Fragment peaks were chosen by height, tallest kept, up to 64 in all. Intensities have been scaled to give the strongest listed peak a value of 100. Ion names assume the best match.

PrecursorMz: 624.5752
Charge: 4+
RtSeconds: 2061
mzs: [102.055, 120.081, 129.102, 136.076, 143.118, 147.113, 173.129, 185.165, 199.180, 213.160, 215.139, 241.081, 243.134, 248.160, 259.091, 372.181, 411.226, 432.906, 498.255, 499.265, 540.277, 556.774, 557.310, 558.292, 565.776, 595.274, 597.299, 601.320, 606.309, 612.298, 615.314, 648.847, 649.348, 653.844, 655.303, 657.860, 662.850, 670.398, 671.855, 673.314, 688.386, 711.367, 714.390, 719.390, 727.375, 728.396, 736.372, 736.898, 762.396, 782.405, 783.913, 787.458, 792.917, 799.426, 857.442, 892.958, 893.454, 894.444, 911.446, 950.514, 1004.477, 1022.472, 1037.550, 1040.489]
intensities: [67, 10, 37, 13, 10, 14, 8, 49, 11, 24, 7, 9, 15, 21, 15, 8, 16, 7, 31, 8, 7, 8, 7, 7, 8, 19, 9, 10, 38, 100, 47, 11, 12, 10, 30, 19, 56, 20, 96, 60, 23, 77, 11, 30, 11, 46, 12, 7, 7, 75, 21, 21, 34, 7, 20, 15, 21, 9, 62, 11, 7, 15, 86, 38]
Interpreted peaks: y1 147.113, y2 248.160, y3 411.226, y4 498.255, y5 612.298, y6 711.367, y7 782.405, y8 911.446, y9 1040.489, b5 558.292, b6 673.314, b10++ 565.776, b11++ 615.314, b12++ 671.855, b13++ 728.396, b14++ 792.917, b15++ 857.442, b16++ 892.958, y1-H2O 129.102, y5-NH3 595.274, y9-H2O 1022.472, b5-H2O 540.277, b6-H2O 655.303, b10-H2O++ 556.774, b11-H2O++ 606.309, b12-H2O++ 662.850, b13-H2O++ 719.390, b14-H2O++ 783.913, a1 102.055, internal LE-CO 215.139, internal EE-H2O 241.081, internal LE 243.134, internal EE 259.091, internal PKMTV 557.310, internal PKMTVL 670.398, immonium Y 136.076, b16++ isotope 893.454
Candidate sequences:
1) EGKKDDPKMTVLLEEAVNSYTK | very high, 99%
Modifications: none | Molecular formula: C108H179N27O38S | Calculated monoisotopic mass: 2494.2625 Da | Error: +3.7 ppm | Share of listed intensity explained: 74% | Cleavages seen: 14 of 21 | Observed mass: 2494.272 Da
Probable second peptide in the scan: LVSYVAEVLEK, charge 2, m/z 625.36; its peaks: b2 213.160, y6 688.386, y7 787.458, y8 950.514, y9 1037.550

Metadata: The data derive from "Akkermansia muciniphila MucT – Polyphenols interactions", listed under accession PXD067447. Sampled organism(s): Akkermansia muciniphila ATCC BAA-835. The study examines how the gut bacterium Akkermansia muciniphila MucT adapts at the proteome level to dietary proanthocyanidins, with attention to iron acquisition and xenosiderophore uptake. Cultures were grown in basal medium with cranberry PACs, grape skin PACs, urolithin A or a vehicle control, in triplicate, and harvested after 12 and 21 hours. The sample: strain: MucT (ATCC BAA-835); material: cells; medium: basal medium; treatment: vehicle control; time: 21 h. Protease for the digest: trypsin. The peptide ions were fragmented by HCD; the mass spectrometer was Orbitrap Exploris 480.